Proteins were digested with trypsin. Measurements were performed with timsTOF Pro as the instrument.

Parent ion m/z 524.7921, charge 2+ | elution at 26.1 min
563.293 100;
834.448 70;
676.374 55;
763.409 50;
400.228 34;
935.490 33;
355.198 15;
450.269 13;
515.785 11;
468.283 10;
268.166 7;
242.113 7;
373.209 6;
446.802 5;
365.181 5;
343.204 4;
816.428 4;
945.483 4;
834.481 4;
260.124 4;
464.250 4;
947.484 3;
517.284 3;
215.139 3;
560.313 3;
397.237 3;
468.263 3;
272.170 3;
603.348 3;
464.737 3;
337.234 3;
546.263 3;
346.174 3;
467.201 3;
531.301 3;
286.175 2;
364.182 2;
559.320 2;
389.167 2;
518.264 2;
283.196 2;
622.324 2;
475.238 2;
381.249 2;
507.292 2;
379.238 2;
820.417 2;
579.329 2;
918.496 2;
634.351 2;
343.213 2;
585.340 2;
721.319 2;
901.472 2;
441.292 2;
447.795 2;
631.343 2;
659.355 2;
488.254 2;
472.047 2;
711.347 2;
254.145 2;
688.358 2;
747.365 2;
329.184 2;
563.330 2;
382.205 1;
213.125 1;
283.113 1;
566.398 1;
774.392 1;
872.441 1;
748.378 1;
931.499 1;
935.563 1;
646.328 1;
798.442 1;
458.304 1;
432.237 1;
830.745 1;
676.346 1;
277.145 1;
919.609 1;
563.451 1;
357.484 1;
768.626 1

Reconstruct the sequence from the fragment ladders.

Given a precursor m/z of 524.7921 and a charge of 2+, the neutral mass equals 1047.570 Da.

y-ion series, C-terminus onward, starting at 19.018 (water plus a proton):
y2 272.170: +253.152 = a gap (could be P + R, in either order)
y3 343.213: +71.043 = A
y4 400.228: +57.015 = G
y5 563.293: +163.065 = Y
y6 676.374: +113.081 = L/I
y7 763.409: +87.035 = S
y8 834.448: +71.039 = A
y9 935.490: +101.042 = T
Mass difference, last y ion to MH+: 113.09 = L/I

We read the b series from the N-terminus, starting from a proton (1.007):
b2 215.139: +214.132 = a gap (could be L/I + T, in either order)
b3 286.175: +71.036 = A
b4 373.209: +87.034 = S

Reading, N- to C-terminus: LTASLYGA[gap 253.152] (unresolved stretches are given as masses). I and L are not distinguished.

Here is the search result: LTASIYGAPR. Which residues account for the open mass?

253.152: PR, 253.154 by calculation
The whole peptide comes to 1047.571 Da, against 1047.570 measured.

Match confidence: confident
Interpreted peaks: 215.14 [b2]; 242.11 [int TAS-H2O]; 260.12 [int TAS]; 268.17 [b3-H2O]; 272.17 [y2]; 286.18 [b3]; 343.21 [y3]; 355.20 [b4-H2O]; 373.21 [b4]; 382.21 [y7^2]; 400.23 [y4]; 468.28 [b5-H2O]; 515.79 [precursor-H2O^2]; 546.26 [y5-NH3]; 563.29 [y5]; 631.34 [b6-H2O]; 659.36 [y6-NH3]; 676.37 [y6]; 688.36 [b7-H2O]; 763.41 [y7]; 816.43 [y8-H2O]; 834.45 [y8]; 935.49 [y9]